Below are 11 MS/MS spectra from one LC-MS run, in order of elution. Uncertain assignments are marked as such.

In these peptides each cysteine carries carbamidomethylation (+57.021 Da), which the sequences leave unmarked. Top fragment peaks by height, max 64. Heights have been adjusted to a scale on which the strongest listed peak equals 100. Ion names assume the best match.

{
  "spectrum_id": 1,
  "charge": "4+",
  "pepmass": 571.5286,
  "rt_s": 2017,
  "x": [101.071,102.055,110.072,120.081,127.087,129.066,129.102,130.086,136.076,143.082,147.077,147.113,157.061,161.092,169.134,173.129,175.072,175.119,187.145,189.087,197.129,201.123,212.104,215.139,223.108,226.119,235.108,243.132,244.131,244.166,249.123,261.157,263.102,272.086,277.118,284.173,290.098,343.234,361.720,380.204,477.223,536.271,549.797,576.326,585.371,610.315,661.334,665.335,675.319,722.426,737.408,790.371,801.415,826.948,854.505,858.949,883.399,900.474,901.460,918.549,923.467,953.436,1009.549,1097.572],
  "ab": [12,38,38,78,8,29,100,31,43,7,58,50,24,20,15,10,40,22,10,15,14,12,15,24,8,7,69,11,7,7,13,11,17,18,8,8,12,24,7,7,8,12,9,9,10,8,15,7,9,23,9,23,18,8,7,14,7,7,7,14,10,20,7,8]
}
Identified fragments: y1-H2O (129.10), F immonium (120.08), a2 (147.08), y1 (147.11), b2 (175.07), E immonium (102.06), H immonium (110.07), y1-NH3 (130.09), b2-H2O (157.06), y3 (343.23), y6 (722.43), b3-H2O (272.09), y8 (918.55), y15^2+ (858.95), Q immonium (101.07), b3 (290.10), y16^2+ (923.47), y5 (585.37), int(PVHNK) (576.33), y15-CH4SO^2+ (826.95), int(HNK) (380.20), y6^2+ (361.72)
Possible identities:
* SSDFEDSAHLM[Oxidation]QPVHNKPVK via the M+1 peak (probable, 90%)
PTMs: oxidation on M11 | Formula: C98H152N28O33S | Intensity explained: 52% | Backbone bonds with an ion: 9 of 19 | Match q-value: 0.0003 | Order not shown by the fragments: D6-Q12, P13-V14, N16-K17, P18-V19

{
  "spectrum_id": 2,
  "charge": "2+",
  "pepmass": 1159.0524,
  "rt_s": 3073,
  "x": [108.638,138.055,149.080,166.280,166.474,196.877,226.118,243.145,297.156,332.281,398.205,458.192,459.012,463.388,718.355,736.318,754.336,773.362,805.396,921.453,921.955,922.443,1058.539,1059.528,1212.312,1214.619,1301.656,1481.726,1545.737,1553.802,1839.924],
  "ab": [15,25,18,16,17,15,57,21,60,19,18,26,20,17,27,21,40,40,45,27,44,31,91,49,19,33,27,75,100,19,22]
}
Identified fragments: y17 (1545.74), y12 (1058.54), int(PQA) (297.16), int(PQ) (226.12), y9 (805.40), y20^2+ isotope (921.96), b8-H2O (754.34), y17^2+ (773.36), y14 (1214.62), y20^2+ (921.45), y15 (1301.66), y8 (718.36), b5-H2O (458.19)
Possible identities:
* TGSETPQAPM[Oxidation]SGVGPVSGGPGGFGR[Methyl] (unlikely, 35%)

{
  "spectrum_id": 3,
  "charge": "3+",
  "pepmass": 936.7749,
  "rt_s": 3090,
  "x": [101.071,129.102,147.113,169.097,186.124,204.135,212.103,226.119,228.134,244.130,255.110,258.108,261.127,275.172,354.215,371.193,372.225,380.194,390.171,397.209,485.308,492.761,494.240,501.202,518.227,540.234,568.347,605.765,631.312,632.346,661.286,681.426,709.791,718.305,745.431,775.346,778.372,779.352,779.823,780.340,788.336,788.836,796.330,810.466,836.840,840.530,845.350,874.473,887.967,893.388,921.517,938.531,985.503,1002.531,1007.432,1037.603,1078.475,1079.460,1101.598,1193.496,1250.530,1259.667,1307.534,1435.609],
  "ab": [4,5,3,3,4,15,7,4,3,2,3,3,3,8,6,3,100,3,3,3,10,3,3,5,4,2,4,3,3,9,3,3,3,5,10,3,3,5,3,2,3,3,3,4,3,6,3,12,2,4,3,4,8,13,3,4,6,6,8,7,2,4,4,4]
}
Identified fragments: y4 (372.23), y2 (204.14), y9 (1002.53), y8 (874.47), y5 (485.31), y7 (745.43), y6 (632.35), y3 (275.17), y9-NH3 (985.50), y10 (1101.60), b12 (1193.50), b3 (212.10), y4-H2O (354.22), b11 (1078.48), b15^2+ (718.31), y1-H2O (129.10), b9 (893.39), b15 (1435.61), y9-CH4SO (938.53), y6-CH4SO (568.35), Q immonium (101.07), int(PAG) (226.12), y12 (1259.67), y10-CH4SO (1037.60), b14 (1307.53), y2-H2O (186.12), int(QEIM[Oxidation]) (518.23), int(PPGQ) (380.19), b15-NH3^2+ (709.79), y9-H2O^2+ (492.76), int(VQ) (228.13), b10 (1007.43), y1 (147.11), int(QE) (258.11), y7-CH4SO (681.43), int(EIM[Oxidation]) (390.17), b8 (778.37), b6 (494.24), int(PA) (169.10), int(QEI) (371.19), int(IM[Oxidation]) (261.13), b18-H2O^2+ (845.35), b13 (1250.53)
Possible identities:
* GGPPGQFHDNAN[Deamidated]GGQNGTVQEIM[Oxidation]IPAGK (probable, 85%)
PTMs: deamidation on N12 and oxidation on M23 | Formula: C118H182N36O42S | Intensity explained: 82% | Backbone bonds with an ion: 21 of 27 | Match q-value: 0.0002 | Order not shown by the fragments: G1-P3, P4-Q6, F7-H8, G17-T18

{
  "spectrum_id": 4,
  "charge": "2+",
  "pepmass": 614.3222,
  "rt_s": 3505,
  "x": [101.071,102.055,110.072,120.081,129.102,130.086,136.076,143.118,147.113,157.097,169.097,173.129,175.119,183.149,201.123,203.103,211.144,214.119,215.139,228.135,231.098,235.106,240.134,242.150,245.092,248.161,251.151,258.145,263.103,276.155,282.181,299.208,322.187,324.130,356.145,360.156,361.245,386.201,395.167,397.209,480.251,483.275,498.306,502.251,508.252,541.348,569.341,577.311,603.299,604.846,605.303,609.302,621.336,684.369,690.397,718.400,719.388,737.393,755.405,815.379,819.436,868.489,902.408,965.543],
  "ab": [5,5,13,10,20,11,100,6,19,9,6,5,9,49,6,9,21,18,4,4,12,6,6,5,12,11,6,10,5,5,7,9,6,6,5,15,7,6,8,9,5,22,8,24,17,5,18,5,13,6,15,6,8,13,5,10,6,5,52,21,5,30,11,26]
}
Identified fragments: Y immonium (136.08), y7 (755.41), int(PL-CO) (183.15), y8 (868.49), y9 (965.54), y9^2+ (483.28), int(PL) (211.14), y1-H2O (129.10), y1 (147.11), y5 (569.34), int(PLADAH) (605.30), b3 (360.16), y6 (684.37), H immonium (110.07), b2-H2O (245.09), y2 (248.16), y1-NH3 (130.09), int(PLAD) (397.21), y4 (498.31), int(ADAH) (395.17), int(PLA) (282.18), y3 (361.25), int(DAH) (324.13), a2 (235.11), int(AHL) (322.19), int(HL) (251.15), b2 (263.10), y7-H2O (737.39), int(LT) (215.14)
Possible identities:
* [Formyl]-AYPLADAHLTK (probable, 85%)
PTMs: formylation on the N-terminus | Formula: C56H86N14O17 | Intensity explained: 64% | Backbone bonds with an ion: 9 of 10 | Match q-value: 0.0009 | Order not shown by the fragments: A1-Y2

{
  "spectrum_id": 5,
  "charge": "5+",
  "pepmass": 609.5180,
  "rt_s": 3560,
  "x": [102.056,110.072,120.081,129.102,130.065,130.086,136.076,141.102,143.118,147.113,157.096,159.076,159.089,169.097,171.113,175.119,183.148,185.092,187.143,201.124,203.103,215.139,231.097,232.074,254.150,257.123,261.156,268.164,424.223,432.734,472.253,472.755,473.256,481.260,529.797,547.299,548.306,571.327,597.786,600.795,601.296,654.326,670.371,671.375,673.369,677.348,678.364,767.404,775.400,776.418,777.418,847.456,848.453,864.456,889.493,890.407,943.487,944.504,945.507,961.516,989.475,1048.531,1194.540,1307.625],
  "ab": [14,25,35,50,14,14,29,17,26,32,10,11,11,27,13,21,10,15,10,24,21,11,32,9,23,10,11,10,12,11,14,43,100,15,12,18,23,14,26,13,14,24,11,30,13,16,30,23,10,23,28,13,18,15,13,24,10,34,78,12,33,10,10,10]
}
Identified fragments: y9-H2O^2+ 2nd isotope (473.26), y1-H2O (129.10), y9-H2O^2+ isotope (472.76), y1 (147.11), y13^2+ (678.36), b10^2+ (597.79), H immonium (110.07), b11^2+ (654.33), y7 (767.40), y9^2+ (481.26), y8 (864.46), E immonium (102.06), y1-NH3 (130.09), y9-H2O^2+ (472.25), y8-NH3^2+ (424.22), y9 (961.52), y8^2+ (432.73), y9-H2O (943.49), b11 (1307.63), y10 (1048.53)
Possible identities:
* VKEVHDELEDLPSPPPPLSPPPTTSPHK via the M+3 peak (probable, 90%)
PTMs: none | Formula: C137H214N34O44 | Intensity explained: 37% | Backbone bonds with an ion: 8 of 27 | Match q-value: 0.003 | Order not shown by the fragments: V1-D10, P12-P15, P16-L18, P22-H27

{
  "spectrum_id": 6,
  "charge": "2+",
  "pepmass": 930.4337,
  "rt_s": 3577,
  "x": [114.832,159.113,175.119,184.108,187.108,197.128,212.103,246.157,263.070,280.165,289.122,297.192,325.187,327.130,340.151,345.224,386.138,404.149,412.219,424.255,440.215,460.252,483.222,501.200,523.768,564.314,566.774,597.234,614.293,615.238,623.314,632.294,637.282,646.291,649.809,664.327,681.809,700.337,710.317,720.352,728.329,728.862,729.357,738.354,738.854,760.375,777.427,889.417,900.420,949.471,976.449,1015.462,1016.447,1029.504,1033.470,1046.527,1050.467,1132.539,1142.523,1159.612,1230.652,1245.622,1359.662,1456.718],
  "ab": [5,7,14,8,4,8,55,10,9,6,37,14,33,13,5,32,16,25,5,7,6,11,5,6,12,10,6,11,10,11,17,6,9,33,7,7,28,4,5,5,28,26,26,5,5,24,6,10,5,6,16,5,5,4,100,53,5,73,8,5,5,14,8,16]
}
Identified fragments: y9 (1033.47), y10 (1132.54), int(PN) (212.10), b2 (289.12), int(PNI) (325.19), y3 (345.22), b6 (728.33), y13^2+ (728.86), b3 (404.15), y6 (760.38), y5 (623.31), y13 (1456.72), y8 (976.45), b3-H2O (386.14), y11 (1245.62), y1 (175.12), int(DPN) (327.13), y4 (460.25), b5-H2O (597.23), b5 (615.24), y7 (889.42), y2 (246.16), int(M[Oxidation]D) (263.07), int(PN-CO) (184.11), y12 (1359.66), int(PNIV) (424.26), b6-CH4SO (664.33), y10^2+ (566.77), int(DPNI) (440.22), b4 (501.20), b3-CH4SO (340.15), b6-H2O (710.32), y9-H2O (1015.46), y13-NH3^2+ (720.35), y9-NH3 (1016.45), a6 (700.34)
Possible identities:
* [Formyl]-IM[Oxidation]DPNIVGSEHYDVAR (likely, 80%)

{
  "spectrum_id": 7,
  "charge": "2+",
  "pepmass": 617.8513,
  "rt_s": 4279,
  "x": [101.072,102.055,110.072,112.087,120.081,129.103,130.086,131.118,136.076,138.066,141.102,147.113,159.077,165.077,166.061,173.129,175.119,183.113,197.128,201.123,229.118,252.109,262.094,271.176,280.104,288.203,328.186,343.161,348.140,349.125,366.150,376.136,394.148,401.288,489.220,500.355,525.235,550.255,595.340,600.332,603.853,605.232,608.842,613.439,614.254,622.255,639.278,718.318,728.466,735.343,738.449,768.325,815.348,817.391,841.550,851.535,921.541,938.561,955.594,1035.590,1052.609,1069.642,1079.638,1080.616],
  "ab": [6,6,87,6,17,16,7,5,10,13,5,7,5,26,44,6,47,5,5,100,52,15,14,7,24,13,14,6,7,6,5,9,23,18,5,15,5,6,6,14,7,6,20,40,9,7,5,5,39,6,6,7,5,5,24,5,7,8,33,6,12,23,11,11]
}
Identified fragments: int(LD-CO) (201.12), H immonium (110.07), int(LD) (229.12), y1 (175.12), b1 (166.06), y5 (613.44), y6 (728.47), y8 (955.59), y7 (841.55), b2 (280.10), b3 (394.15), y9 (1069.64), p-H2O^2+ (608.84), y3 (401.29), a2 (252.11), y4 (500.36), b2-H2O (262.09), int(DLV) (328.19), y2 (288.20), a1 (138.07), y9-NH3 (1052.61), b3-H2O (376.14), y8-NH3 (938.56), b5 (622.26), y2-NH3 (271.18), b5-NH3 (605.23), int(NLD) (343.16), b6 (735.34), R-NH3 immonium (112.09), a3 (366.15), b4-H2O (489.22), b7-NH3 (817.39), b6-NH3 (718.32)
Possible identities:
* [Formyl]-HNNLDLVIIR (probable, 90%)
PTMs: formylation on the N-terminus | Formula: C54H91N17O16 | Intensity explained: 75% | Backbone bonds with an ion: 9 of 9 | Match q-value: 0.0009 | Order not shown by the fragments: none

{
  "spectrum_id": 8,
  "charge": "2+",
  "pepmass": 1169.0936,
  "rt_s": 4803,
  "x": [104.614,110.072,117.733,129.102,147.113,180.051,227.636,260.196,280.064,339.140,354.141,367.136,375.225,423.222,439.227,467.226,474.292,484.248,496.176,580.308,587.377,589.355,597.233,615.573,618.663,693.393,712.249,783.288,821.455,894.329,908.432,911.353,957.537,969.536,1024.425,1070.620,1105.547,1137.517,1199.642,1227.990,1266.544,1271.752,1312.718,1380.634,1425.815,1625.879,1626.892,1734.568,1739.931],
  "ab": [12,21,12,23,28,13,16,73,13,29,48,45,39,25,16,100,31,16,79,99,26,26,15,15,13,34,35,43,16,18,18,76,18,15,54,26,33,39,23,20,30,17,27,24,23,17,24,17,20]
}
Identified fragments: b5 (496.18), b9 (911.35), y2 (260.20), b10 (1024.43), b4 (367.14), b8 (783.29), b11 (1137.52), y3 (375.23), b7 (712.25), y4 (474.29), b12 (1266.54), a4 (339.14), y1 (147.11), y9 (1070.62), y5 (587.38), y12 (1425.82), y1-H2O (129.10), y10 (1199.64), H immonium (110.07), y15 (1739.93), b9-NH3 (894.33), y8 (957.54), int(LNQQ) (484.25), b6 (597.23)
Possible identities:
* N[Deamidated]GGHETDAQILELNQQLVDLK via the M+1 peak (probable, 90%)
PTMs: deamidation on N1 | Formula: C99H162N28O37 | Intensity explained: 55% | Backbone bonds with an ion: 15 of 20 | Order not shown by the fragments: N1-H4, N14-Q16

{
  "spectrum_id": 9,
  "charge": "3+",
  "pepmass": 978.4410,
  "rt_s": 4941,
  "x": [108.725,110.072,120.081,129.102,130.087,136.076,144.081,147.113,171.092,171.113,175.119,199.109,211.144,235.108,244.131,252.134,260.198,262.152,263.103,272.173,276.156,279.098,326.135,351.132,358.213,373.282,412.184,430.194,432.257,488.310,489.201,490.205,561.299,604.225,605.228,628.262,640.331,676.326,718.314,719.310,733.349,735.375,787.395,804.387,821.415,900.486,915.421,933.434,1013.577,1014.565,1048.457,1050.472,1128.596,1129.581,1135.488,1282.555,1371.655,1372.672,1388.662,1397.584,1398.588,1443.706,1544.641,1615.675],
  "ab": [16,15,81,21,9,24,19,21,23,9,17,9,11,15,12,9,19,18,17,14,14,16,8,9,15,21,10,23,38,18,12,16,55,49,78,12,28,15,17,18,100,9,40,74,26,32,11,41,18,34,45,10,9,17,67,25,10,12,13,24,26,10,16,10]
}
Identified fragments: y7 (733.35), F immonium (120.08), y8 (804.39), y11 (1135.49), y5 (561.30), y10 (1048.46), y9 (933.43), b7 (787.40), y4 (432.26), b8 (900.49), b6 (640.33), y13 isotope (1398.59), y12 (1282.56), y13 (1397.58), b4 (430.19), y2 (262.15), y1 (175.12), int(FD) (263.10), y14 (1544.64), y3-NH3 (358.21), y6 (676.33), int(FS) (235.11), b13 (1388.66), b2 (244.13), y9-H2O (915.42), int(PL) (211.14), y15 (1615.68), b4-H2O (412.18), b13-NH3 (1371.66), int(GL) (171.11)
Possible identities:
* KDDAPLFLNDTSAFDFSDEAGDEGLSR via the M+1 peak (likely, 75%)
* KDDAPLFLN[Deamidated]DTSAFDFSDEAGDEGLSR (unlikely, 25%)

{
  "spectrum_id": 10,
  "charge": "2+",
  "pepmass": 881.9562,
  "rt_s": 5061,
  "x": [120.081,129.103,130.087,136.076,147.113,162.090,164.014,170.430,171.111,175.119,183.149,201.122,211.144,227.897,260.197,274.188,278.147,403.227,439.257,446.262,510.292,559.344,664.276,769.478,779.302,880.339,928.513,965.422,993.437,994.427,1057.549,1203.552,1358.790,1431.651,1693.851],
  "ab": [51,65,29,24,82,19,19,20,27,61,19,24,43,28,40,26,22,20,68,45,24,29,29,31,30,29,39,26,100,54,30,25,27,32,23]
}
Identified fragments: b8 (993.44), y1 (147.11), int(PILD) (439.26), y1-H2O (129.10), y4 (446.26), int(IP) (211.14), y2 (260.20), b12 (1431.65), y7 (769.48), b6 (779.30), b7 (880.34), y5 (559.34), y1-NH3 (130.09), b5 (664.28), b10 (1203.55), int(PILDA) (510.29), Y immonium (136.08), int(IP-CO) (183.15)
Possible identities:
* RNDYDDTIPILDALK via the M+1 peak (confident, 99%)
PTMs: none | Formula: C77H124N20O27 | Intensity explained: 59% | Backbone bonds with an ion: 9 of 14 | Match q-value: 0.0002 | Order not shown by the fragments: R1-D5, P9-I10

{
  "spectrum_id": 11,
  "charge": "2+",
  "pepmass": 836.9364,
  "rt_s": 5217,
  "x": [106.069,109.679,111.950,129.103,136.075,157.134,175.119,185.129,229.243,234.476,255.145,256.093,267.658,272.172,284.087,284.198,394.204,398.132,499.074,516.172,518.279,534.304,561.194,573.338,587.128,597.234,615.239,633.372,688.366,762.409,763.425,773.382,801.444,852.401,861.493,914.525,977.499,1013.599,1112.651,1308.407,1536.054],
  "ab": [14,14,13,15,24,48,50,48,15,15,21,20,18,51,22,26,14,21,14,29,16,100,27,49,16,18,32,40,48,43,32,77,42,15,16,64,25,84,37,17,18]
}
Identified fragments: y9 (1013.60), y8 (914.53), y2 (272.17), y1 (175.12), y5 (573.34), y6 (688.37), y7 (801.44), y10 (1112.65), b5 (561.19), Y immonium (136.08), b3 (284.09), b4 (398.13), y2-NH3 (255.15), a3 (256.09)
Possible identities:
* D[Dehydrated]GENYVVLLDSTLPR (likely, 75%)
* DGE[Dehydrated]NYVVLLDSTLPR (unlikely, 15%)

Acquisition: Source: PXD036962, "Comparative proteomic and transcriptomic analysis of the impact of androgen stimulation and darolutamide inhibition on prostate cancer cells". Sample origin: Homo sapiens. Androgen-sensitive VCaP prostate cancer cells were stimulated with the synthetic androgen R1881 and treated with the AR antagonist darolutamide, and profiled by label-free proteomics at two time points. The study compares protein responses with transcript responses to androgen stimulation and AR inhibition. Digestion was done with trypsin. Spectra from Q Exactive Plus, fragmentation method HCD.